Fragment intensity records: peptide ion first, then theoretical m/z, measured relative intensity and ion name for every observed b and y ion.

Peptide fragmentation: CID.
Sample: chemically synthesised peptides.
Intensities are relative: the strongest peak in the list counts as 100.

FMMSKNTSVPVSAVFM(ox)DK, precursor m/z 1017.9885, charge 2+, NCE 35
409.175 2 y(3)
410.157 2 b(3)
497.189 3 b(4)
505.255 1 y(9)(2+)
556.244 9 y(4)
562.267 1 b(10)(2+)
598.305 1 y(11)(2+)
625.284 6 b(5)
655.312 3 y(5)
655.318 3 b(12)(2+)
726.349 5 y(6)
739.327 7 b(6)
740.370 3 b(14)(2+)
769.898 3 y(14)(2+)
813.381 20 y(7)
813.414 20 y(15)(2+)
840.374 9 b(7)
878.934 5 y(16)(2+)
887.422 4 b(16)(2+)
912.450 4 y(8)
927.406 8 b(8)
944.936 7 b(17)(2+)
1009.502 100 y(9)
1026.475 15 b(9)
1108.571 8 y(10)
1123.527 1 b(10)
1195.603 12 y(11)
1222.596 6 b(11)
1296.650 10 y(12)
1309.628 1 b(12)
1380.665 3 b(13)
1410.693 20 y(13)
1479.733 5 b(14)
1538.788 2 y(14)
1625.820 1 y(15)
1626.802 2 b(15)
1756.861 1 y(16)
1773.837 1 b(16)
1888.864 1 b(17)

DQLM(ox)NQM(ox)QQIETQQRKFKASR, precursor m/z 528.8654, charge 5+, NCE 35
154.433 1 y(4)(3+)
167.098 1 y(3)(2+)
175.119 12 y(1)
203.455 2 y(5)(3+)
231.145 3 y(4)(2+)
244.093 30 b(2)
246.154 3 y(6)(3+)
262.151 4 y(2)
298.187 6 y(7)(3+)
304.679 5 y(5)(2+)
333.188 7 y(3)
357.177 17 b(3)
368.727 4 y(6)(2+)
383.560 6 y(9)(3+)
417.242 19 y(10)(3+)
504.212 52 b(4)
510.807 33 y(8)(2+)
540.637 68 y(13)(3+)
608.352 8 y(5)
618.255 28 b(5)
625.360 18 y(10)(2+)
632.335 100 y(15)(3+)
678.323 18 b(16)(3+)
689.881 12 y(11)(2+)
713.036 17 y(17)(3+)
727.346 7 b(17)(3+)
736.446 9 y(6)
746.314 19 b(6)
746.423 19 y(12)(2+)
799.742 3 y(19)(3+)
810.452 2 y(13)(2+)
842.429 4 y(20)(3+)
874.482 1 y(14)(2+)
892.548 1 y(7)
893.349 4 b(7)
1021.408 1 b(8)
1090.515 1 b(17)(2+)
1149.466 1 b(9)
1154.562 1 b(18)(2+)
1249.712 1 y(10)

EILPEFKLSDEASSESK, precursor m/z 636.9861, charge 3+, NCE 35
182.097 1 y(3)(2+)
234.145 2 y(2)
243.134 3 b(2)
269.129 1 y(5)(2+)
304.648 1 y(6)(2+)
356.218 3 b(3)
363.187 1 y(3)
369.169 1 y(7)(2+)
426.683 1 y(8)(2+)
429.242 1 b(7)(2+)
450.219 3 y(4)
453.271 1 b(4)
470.199 1 y(9)(2+)
485.784 1 b(8)(2+)
526.741 1 y(10)(2+)
529.300 1 b(9)(2+)
537.251 11 y(5)
582.313 1 b(5)
590.788 7 y(11)(2+)
608.289 7 y(6)
664.322 6 y(12)(2+)
686.853 1 b(12)(2+)
728.844 3 y(13)(2+)
729.382 3 b(6)
730.369 1 b(13)(2+)
737.331 3 y(7)
773.885 1 b(14)(2+)
777.370 100 y(14)(2+)
833.912 17 y(15)(2+)
838.407 1 b(15)(2+)
852.358 2 y(8)
857.477 1 b(7)
890.454 1 y(16)(2+)
939.390 2 y(9)
970.561 1 b(8)
1052.474 1 y(10)
1057.593 1 b(9)
1172.620 1 b(10)
1180.569 1 y(11)
1327.638 1 y(12)

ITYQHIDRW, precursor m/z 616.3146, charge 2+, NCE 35
205.097 4 y(1)
215.139 6 b(2)
295.158 1 y(4)(2+)
322.164 1 b(5)(2+)
361.198 35 y(2)
363.688 20 y(5)(2+)
378.202 1 b(3)
427.717 5 y(6)(2+)
436.219 2 b(7)(2+)
476.225 40 y(3)
506.261 11 b(4)
509.249 74 y(7)(2+)
514.270 67 b(8)(2+)
559.773 55 y(8)(2+)
589.309 50 y(4)
643.320 18 b(5)
726.368 100 y(5)
756.404 18 b(6)
854.427 22 y(6)
871.431 16 b(7)
1017.490 28 y(7)
1027.532 3 b(8)
1118.538 5 y(8)

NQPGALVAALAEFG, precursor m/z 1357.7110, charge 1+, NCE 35
397.183 1 b(4)
423.187 1 y(4)
468.220 1 b(5)
536.271 1 y(5)
581.304 1 b(6)
607.309 1 y(6)
678.346 1 y(7)
680.373 5 b(7)
751.410 4 b(8)
777.414 2 y(8)
822.447 10 b(9)
890.498 3 y(9)
935.531 29 b(10)
961.535 1 y(10)
1006.568 32 b(11)
1018.557 1 y(11)
1115.609 32 y(12)
1135.611 60 b(12)
1243.668 2 y(13)
1282.679 100 b(13)

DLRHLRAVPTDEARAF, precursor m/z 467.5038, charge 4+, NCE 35
166.086 8 y(1)
174.764 1 b(4)(3+)
193.113 1 b(3)(2+)
197.116 1 y(3)(2+)
212.459 1 b(5)(3+)
229.118 1 b(2)
232.634 1 y(4)(2+)
237.123 5 y(2)
261.643 1 b(4)(2+)
264.493 1 b(6)(3+)
288.172 11 b(7)(3+)
297.156 7 y(5)(2+)
318.185 2 b(5)(2+)
321.195 3 b(8)(3+)
353.545 5 b(9)(3+)
354.669 20 y(6)(2+)
385.219 2 b(3)
387.228 32 b(10)(3+)
393.224 20 y(3)
405.193 2 y(7)(2+)
425.570 100 b(11)(3+)
449.246 11 y(12)(3+)
453.719 24 y(8)(2+)
464.262 2 y(4)
481.288 26 b(8)(2+)
492.264 11 b(13)(3+)
503.254 2 y(9)(2+)
522.278 2 b(4)
529.815 4 b(9)(2+)
538.772 11 y(10)(2+)
544.297 11 b(14)(3+)
567.976 16 b(15)(3+)
580.338 31 b(10)(2+)
584.660 2 y(15)(3+)
593.304 32 y(5)
635.362 1 b(5)
637.852 32 b(11)(2+)
673.365 1 y(12)(2+)
702.373 7 b(12)(2+)
708.331 12 y(6)
737.892 1 b(13)(2+)
791.464 1 b(6)
809.379 1 y(7)
862.501 1 b(7)
876.487 1 y(15)(2+)
906.432 1 y(8)
961.569 1 b(8)

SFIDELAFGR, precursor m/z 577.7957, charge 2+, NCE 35
175.119 2 y(1)
232.140 30 y(2)
235.108 43 b(2)
348.192 19 b(3)
379.209 99 y(3)
404.203 1 y(7)(2+)
450.246 91 y(4)
460.745 34 y(8)(2+)
463.219 13 b(4)
534.280 4 y(9)(2+)
563.330 43 y(5)
592.261 16 b(5)
692.373 22 y(6)
705.345 48 b(6)
776.383 63 b(7)
807.400 95 y(7)
920.484 100 y(8)
923.451 34 b(8)
980.472 7 b(9)

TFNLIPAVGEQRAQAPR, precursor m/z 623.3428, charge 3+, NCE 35
236.137 1 y(4)(2+)
249.123 7 b(2)
272.172 1 y(2)
343.209 1 y(3)
363.166 2 b(3)
471.267 1 y(4)
476.250 8 b(4)
478.257 1 y(8)(2+)
506.768 4 y(9)(2+)
589.334 21 b(5)
640.347 100 y(12)(2+)
663.862 1 b(12)(2+)
686.387 1 b(6)
696.889 24 y(13)(2+)
699.380 1 b(13)(2+)
753.431 13 y(14)(2+)
757.424 1 b(7)
810.452 51 y(15)(2+)
847.455 1 b(16)(2+)
856.493 1 b(8)
883.987 1 y(16)(2+)
913.514 1 b(9)
955.507 1 y(8)
1012.528 1 y(9)
1042.557 1 b(10)
1170.615 1 b(11)
1279.687 1 y(12)
1392.771 1 y(13)

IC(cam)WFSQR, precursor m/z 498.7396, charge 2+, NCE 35
175.119 2 y(1)
269.143 1 y(4)(2+)
274.122 27 b(2)
303.178 2 y(2)
362.182 1 y(5)(2+)
390.210 10 y(3)
442.198 24 y(6)(2+)
460.201 6 b(3)
537.278 22 y(4)
607.270 3 b(4)
694.302 1 b(5)
723.357 100 y(5)
822.360 1 b(6)
883.388 7 y(6)

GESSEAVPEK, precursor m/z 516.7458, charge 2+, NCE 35
147.113 1 y(1)
187.071 7 b(2)
272.160 1 y(5)(2+)
274.103 3 b(3)
276.155 1 y(2)
361.135 3 b(4)
373.208 100 y(3)
380.198 1 y(7)(2+)
423.714 10 y(8)(2+)
472.277 19 y(4)
488.235 1 y(9)(2+)
490.178 8 b(5)
543.314 20 y(5)
561.215 6 b(6)
660.284 62 b(7)
672.356 19 y(6)
757.336 1 b(8)
759.388 10 y(7)
846.420 26 y(8)
886.379 3 b(9)
975.463 1 y(9)

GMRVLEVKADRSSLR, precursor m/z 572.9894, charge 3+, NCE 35
173.089 1 b(3)(2+)
175.119 9 y(1)
188.121 1 y(3)(2+)
189.069 2 b(2)
279.165 1 b(5)(2+)
288.203 3 y(2)
309.688 72 y(5)(2+)
345.170 8 b(3)
367.201 2 y(6)(2+)
375.235 4 y(3)
393.221 1 b(7)(2+)
402.720 6 y(7)(2+)
444.239 7 b(4)
457.268 2 b(8)(2+)
462.267 16 y(4)
466.767 6 y(8)(2+)
492.787 9 b(9)(2+)
516.301 100 y(9)(2+)
550.300 4 b(10)(2+)
557.323 15 b(5)
580.823 6 y(10)(2+)
618.368 6 y(5)
628.351 21 b(11)(2+)
637.365 33 y(11)(2+)
671.867 2 b(12)(2+)
686.365 90 b(6)
686.899 90 y(12)(2+)
715.383 8 b(13)(2+)
733.395 3 y(6)
764.950 1 y(13)(2+)
771.925 53 b(14)(2+)
785.434 16 b(7)
804.432 1 y(7)
830.470 1 y(14)(2+)
913.529 4 b(8)
932.527 1 y(8)
984.566 1 b(9)
1031.596 1 y(9)
1099.593 25 b(10)
1160.638 1 y(10)
1255.694 1 b(11)

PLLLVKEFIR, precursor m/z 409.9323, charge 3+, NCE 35
175.119 7 y(1)
211.144 11 b(2)
218.139 1 y(3)(2+)
282.661 1 y(4)(2+)
288.203 2 y(2)
324.228 7 b(3)
346.708 7 y(5)(2+)
396.242 7 y(6)(2+)
397.263 4 b(7)(2+)
435.271 12 y(3)
437.312 8 b(4)
452.784 15 y(7)(2+)
470.797 1 b(8)(2+)
509.326 100 y(8)(2+)
527.339 1 b(9)(2+)
536.381 8 b(5)
564.314 23 y(4)
565.868 30 y(9)(2+)
664.476 2 b(6)
692.409 6 y(5)
791.477 2 y(6)
793.518 1 b(7)
904.561 1 y(7)
940.587 1 b(8)
1053.671 1 b(9)